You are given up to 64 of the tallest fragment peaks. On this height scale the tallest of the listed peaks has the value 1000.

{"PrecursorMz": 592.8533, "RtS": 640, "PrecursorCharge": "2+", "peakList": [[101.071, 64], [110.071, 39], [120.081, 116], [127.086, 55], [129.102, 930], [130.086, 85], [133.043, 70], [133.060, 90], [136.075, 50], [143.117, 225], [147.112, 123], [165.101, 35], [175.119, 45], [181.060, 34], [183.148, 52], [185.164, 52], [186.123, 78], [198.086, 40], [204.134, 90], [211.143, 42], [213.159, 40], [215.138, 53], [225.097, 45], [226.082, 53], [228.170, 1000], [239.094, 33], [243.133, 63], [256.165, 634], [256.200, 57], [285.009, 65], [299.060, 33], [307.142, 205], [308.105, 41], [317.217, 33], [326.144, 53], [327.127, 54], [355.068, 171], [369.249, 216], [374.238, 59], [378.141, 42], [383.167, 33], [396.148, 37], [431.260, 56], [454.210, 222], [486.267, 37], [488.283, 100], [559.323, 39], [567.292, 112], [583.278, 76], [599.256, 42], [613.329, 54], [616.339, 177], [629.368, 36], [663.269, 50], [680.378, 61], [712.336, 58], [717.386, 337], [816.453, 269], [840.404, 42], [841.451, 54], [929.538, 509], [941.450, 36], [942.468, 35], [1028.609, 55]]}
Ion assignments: a1 (129.102), y1-NH3 (130.086), y1 (147.112), int. VI-CO (185.164), y2-H2O (186.123), y2 (204.134), int. VI (213.159), a2 (228.170), b2 (256.165), y3 (317.217), b3 (369.249), y4 (374.238), y5 (431.260), y6 (488.283), y7 (559.323), y8 (616.339), y9 (717.386), y10 (816.453), y11 (929.538), y12 (1028.609)
Top hit: [Carbamidomethyl]-VVIVTGAGGGIGK, probability 0.80
Observed mass: 1183.692 Da

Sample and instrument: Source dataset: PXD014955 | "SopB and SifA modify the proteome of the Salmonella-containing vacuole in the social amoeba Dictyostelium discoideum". Species in the dataset: Dictyostelium discoideum and Salmonella enterica subsp. enterica serovar Typhimurium str. 14028S. Recorded for this sample: fraction: gel slice 6. Proteolysis was carried out with trypsin. Fragment spectra were generated by HCD and measured on Q Exactive.